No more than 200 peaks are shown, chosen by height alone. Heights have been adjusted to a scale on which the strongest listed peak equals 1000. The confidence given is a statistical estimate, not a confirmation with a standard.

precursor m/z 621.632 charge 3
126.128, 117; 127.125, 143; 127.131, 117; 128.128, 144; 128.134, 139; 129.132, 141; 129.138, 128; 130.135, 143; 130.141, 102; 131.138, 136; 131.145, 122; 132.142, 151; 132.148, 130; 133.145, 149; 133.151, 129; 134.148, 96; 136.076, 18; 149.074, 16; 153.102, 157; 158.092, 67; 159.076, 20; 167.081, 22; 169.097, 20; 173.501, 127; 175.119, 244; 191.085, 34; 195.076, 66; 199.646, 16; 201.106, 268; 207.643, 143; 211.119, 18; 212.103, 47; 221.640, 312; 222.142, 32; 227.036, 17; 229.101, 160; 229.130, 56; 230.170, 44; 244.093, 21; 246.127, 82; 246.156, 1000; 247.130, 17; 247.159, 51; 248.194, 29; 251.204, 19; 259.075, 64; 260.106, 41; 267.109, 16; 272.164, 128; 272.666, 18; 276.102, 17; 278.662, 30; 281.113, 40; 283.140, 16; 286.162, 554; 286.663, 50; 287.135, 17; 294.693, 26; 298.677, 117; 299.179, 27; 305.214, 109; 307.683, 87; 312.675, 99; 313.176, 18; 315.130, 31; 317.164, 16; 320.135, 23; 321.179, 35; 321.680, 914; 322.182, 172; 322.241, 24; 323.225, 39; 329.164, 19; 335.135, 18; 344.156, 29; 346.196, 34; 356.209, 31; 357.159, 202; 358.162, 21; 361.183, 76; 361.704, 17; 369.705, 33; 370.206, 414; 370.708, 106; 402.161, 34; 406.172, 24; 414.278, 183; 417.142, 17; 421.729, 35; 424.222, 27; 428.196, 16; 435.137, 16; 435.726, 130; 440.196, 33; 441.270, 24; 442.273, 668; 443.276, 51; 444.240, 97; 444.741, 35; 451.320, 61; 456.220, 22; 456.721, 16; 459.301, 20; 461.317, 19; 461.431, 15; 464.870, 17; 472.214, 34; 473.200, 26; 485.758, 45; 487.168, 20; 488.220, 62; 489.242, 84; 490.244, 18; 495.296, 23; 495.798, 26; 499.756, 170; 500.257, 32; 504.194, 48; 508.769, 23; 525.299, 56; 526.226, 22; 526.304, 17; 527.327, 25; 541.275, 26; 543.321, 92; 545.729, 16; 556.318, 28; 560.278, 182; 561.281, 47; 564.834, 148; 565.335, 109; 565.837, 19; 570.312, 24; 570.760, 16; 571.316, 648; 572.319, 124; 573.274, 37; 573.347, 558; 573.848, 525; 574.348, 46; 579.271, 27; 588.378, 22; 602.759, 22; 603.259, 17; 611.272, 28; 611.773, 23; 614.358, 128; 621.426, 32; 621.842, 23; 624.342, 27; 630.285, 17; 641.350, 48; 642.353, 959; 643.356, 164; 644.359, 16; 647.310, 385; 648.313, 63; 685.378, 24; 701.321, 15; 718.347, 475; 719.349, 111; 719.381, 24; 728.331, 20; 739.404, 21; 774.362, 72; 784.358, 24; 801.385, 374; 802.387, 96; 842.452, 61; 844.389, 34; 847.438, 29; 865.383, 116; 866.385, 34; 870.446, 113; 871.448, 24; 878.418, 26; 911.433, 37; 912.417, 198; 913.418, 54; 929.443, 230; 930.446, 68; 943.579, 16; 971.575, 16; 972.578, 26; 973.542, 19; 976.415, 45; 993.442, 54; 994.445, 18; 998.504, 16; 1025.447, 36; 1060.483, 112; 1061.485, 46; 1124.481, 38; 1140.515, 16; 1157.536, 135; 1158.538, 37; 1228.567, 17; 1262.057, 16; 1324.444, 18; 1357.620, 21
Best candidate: [TMTpro]-HEAPMQM[Oxidation]ASAQDAR
P(correct): 0.99
Formula: C69[13C]7H124N22[15N]2O26S2
Theoretical neutral mass: 1861.8736 Da
Matched intensity: 74%
Backbone bonds with an ion: 13 of 13
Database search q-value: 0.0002
Organism: Rattus norvegicus
Stretches of unproven order: none
Annotation: 126.128 tag reporter | 127.125 tag reporter | 127.131 tag reporter | 128.128 tag reporter | 128.134 tag reporter | 129.132 tag reporter | 129.138 tag reporter | 130.135 tag reporter | 130.141 tag reporter | 131.138 tag reporter | 131.145 tag reporter | 132.142 tag reporter | 132.148 tag reporter | 133.145 tag reporter | 133.151 tag reporter | 134.148 tag reporter | 158.092 y1-NH3 | 159.076 AS internal | 169.097 AP internal | 175.119 y1 | 201.106 PM-CO internal | 221.640 b1 2+ | 222.142 b1 2+ M+1 | 229.101 PM internal | 229.130 y2-NH3 | 244.093 QD internal | 246.156 y2 | 247.159 y2 M+1 | 260.106 MQ internal | 276.102 QM[Oxidation] internal | 286.162 b2 2+ | 286.663 b2 2+ M+1 | 287.135 SAQ internal | 305.214 whole tag | 312.675 b3-H2O 2+ | 313.176 b3-H2O 2+ M+1 | 315.130 AQD internal | 321.680 b3 2+ | 322.182 b3 2+ M+1 | 344.156 y3-NH3 | 357.159 PMQ internal | 358.162 PMQ internal M+1 | 361.183 y3 | 370.206 b4 2+ | 370.708 b4 2+ M+1 | 402.161 SAQD internal | 414.278 a1 | 428.196 APMQ internal | 435.726 b5 2+ | 442.273 b1 | 443.276 b1 M+1 | 472.214 y4-NH3 | 488.220 y9-H2O 2+ | 489.242 y4 | 490.244 y4 M+1 | 499.756 b6 2+ | 500.257 b6 2+ M+1 | 504.194 PMQM[Oxidation] internal | 543.321 a2 | 560.278 y5 | 561.281 y5 M+1 | 571.316 b2 | 572.319 b2 M+1 | 573.274 b7 2+ | 579.271 y11-CH4SO 2+ | 602.759 y11-NH3 2+ | 603.259 y11-NH3 2+ M+1 | 611.272 y11 2+ | 611.773 y11 2+ M+1 | 614.358 a3 | 624.342 b3-H2O | 630.285 y6-NH3 | 642.353 b3 | 643.356 b3 M+1 | 644.359 b3 M+2 | 647.310 y6 | 648.313 y6 M+1 | 701.321 y7-NH3 | 718.347 y7 | 719.349 y7 M+1 | 739.404 b4 | 801.385 y8-CH4SO | 802.387 y8-CH4SO M+1 | 842.452 a5 | 865.383 y8 | 866.385 y8 M+1 | 870.446 b5 | 871.448 b5 M+1 | 929.443 y9-CH4SO | 930.446 y9-CH4SO M+1 | 976.415 y9-NH3 | 993.442 y9 | 994.445 y9 M+1 | 998.504 b6 | 1060.483 y10-CH4SO | 1061.485 y10-CH4SO M+1 | 1124.481 y10 | 1157.536 y11-CH4SO | 1158.538 y11-CH4SO M+1 | 1228.567 y12-CH4SO | 1357.620 b10-NH3

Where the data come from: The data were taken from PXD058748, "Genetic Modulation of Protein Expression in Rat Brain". The analysed material came from Rattus norvegicus. The peptides come from proteins digested with trypsin. Recorded with HCD fragmentation (instrument: Orbitrap Fusion).